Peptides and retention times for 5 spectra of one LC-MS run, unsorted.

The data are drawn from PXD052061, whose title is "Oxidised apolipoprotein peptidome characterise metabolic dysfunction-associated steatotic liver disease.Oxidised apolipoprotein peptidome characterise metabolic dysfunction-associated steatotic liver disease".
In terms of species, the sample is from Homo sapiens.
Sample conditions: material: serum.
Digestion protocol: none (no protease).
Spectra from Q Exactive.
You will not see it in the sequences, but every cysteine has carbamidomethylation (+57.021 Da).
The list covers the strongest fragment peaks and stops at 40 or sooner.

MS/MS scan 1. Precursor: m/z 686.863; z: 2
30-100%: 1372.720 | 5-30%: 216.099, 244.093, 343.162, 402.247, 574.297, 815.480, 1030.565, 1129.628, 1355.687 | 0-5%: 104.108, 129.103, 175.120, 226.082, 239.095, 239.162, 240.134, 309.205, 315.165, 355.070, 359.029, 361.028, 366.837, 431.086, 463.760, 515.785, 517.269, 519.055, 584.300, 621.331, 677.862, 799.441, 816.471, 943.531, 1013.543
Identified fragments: 1372.72 = precursor, 1030.57 = y9, 244.09 = b2, 1129.63 = y10, 574.30 = y5, 815.48 = y7, 343.16 = b3, 402.25 = y3, 216.10 = a2, 943.53 = y8, 515.79 = y9^2, 1013.54 = y9-NH3, 175.12 = y1, 677.86 = precursor-H2O^2, 517.27 = y4, 799.44 = b7, 315.17 = a3, 621.33 = y11-NH3^2, 226.08 = b2-H2O, 463.76 = y8-NH3^2
Match: NEVSQKIGDNLR, 99%
RT (min): 28.5

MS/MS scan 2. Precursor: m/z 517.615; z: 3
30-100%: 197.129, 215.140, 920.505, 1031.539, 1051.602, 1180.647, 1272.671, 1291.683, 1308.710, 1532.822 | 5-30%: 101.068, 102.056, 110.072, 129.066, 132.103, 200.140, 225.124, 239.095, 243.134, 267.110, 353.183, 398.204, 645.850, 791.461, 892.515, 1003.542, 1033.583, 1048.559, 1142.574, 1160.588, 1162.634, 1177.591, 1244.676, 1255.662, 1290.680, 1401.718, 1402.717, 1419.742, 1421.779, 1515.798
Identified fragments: 1291.68 = y11-NH3, 1308.71 = y11, 1180.65 = y10, 1051.60 = y9, 215.14 = a2, 1272.67 = b11-H2O, 1290.68 = b11, 1162.63 = y10-H2O, 353.18 = b3-H2O, 243.13 = b2, 225.12 = b2-H2O, 1033.58 = y9-H2O, 398.20 = y3, 110.07 = imm. H, 645.85 = b11^2, 1421.78 = y12, 102.06 = a1, 1419.74 = b12, 1402.72 = b12-NH3, 1401.72 = b12-H2O, 132.10 = y1, 129.07 = int GA, 267.11 = int HE
Match: ELQEGARQKLHEL, 99%
RT (min): 30.0

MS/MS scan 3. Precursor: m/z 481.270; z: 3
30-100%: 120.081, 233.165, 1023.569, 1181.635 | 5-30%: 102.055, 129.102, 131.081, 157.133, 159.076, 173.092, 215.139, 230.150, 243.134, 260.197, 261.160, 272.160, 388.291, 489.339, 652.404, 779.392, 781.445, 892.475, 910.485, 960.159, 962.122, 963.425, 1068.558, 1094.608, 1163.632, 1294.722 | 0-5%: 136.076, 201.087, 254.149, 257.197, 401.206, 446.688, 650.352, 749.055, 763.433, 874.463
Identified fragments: 120.08 = imm. F, 233.17 = a2, 1181.64 = y10, 1023.57 = y8, 910.49 = y7, 159.08 = int SA, 892.48 = y7-H2O, 781.45 = y6, 131.08 = int SA-CO, 1294.72 = y11, 261.16 = b2, 260.20 = y2, 1094.61 = y9, 652.40 = y5, 272.16 = int LSA, 243.13 = int LE, 230.15 = int TK, 102.06 = imm. E, 1163.63 = y10-H2O, 215.14 = int LE-CO, 388.29 = y3, 489.34 = y4, 136.08 = imm. Y, 254.15 = int LSA-H2O, 257.20 = int KK, 401.21 = int SALE, 763.43 = y6-H2O
Match: FLSALEEYTKKL, 99%
RT (min): 40.7

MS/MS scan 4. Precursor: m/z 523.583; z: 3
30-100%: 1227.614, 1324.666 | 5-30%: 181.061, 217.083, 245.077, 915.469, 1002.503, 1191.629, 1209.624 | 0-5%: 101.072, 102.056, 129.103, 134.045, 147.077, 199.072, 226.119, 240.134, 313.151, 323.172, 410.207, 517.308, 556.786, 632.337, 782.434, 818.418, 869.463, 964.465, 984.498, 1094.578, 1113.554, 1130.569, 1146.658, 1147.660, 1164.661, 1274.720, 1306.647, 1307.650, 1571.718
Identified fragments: 1324.67 = y11, 1227.61 = y10, 217.08 = a2, 915.47 = y7, 1002.50 = y8, 245.08 = b2, 226.12 = int PQ, 1307.65 = y11-NH3, 1306.65 = y11-H2O, 1130.57 = y9, 313.15 = int PQS, 102.06 = imm. E, 517.31 = y4, 410.21 = int PPQS, 782.43 = int PWDRVK, 632.34 = y5, 101.07 = imm. Q, 323.17 = int PPQ, 984.50 = y8-H2O, 134.05 = y1, 818.42 = y6
Match: DEPPQSPWDRVKD, 99%
RT (min): 32.0

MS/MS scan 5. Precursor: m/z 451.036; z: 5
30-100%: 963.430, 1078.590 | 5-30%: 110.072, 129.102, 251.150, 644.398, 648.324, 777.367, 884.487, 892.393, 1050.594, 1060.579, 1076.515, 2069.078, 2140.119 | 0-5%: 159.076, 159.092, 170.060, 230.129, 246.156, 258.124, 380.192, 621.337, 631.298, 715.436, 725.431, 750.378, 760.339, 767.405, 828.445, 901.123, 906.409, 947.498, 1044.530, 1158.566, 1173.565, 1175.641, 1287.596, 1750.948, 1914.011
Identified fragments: 963.43 = y8, 1078.59 = b9, 1060.58 = b9-H2O, 1076.52 = y9, 1050.59 = a9, 110.07 = imm. H, 251.15 = b2, 648.32 = y5, 777.37 = y6, 1173.57 = y10, 380.19 = b3, 750.38 = b6, 906.41 = y7, 1175.64 = b10, 760.34 = y6-NH3, 631.30 = y5-NH3, 621.34 = b5, 246.16 = y2
Match: LHELQEKLSPLGEEMRDRA, 99%
RT (min): 35.5